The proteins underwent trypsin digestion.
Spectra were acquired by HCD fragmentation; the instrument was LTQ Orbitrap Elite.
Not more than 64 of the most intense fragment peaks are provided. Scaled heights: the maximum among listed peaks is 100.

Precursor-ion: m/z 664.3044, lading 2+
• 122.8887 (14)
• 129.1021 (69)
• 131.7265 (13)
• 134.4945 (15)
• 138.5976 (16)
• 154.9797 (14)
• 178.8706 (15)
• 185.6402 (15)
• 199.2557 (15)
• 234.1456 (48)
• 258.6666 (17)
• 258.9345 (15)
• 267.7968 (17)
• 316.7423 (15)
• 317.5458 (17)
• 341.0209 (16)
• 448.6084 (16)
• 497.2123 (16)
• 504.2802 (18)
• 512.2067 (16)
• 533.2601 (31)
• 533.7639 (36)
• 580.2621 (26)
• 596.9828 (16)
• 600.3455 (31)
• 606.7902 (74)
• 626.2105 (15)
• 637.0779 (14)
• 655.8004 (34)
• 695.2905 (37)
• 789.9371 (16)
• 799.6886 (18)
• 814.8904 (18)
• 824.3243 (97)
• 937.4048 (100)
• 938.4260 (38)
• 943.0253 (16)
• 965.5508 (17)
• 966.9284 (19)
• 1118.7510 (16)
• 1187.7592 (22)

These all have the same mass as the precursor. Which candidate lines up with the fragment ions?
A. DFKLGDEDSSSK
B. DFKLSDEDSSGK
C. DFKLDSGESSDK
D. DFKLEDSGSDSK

Candidate D, DFKLEDSGSDSK. Matched b and y ion counts: 6 for A, 5 for B, 5 for C and 8 for D.

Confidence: 99%
Peak annotations: {"129.1021": "y1-H2O+", "234.1456": "y2+", "504.2802": "b4+", "533.2601": "y10++", "533.7639": "y10++ iso1", "580.2621": "y6+", "606.7902": "y11++", "655.8004": "precursor-NH3++", "695.2905": "y7+", "824.3243": "y8+", "937.4048": "y9+"}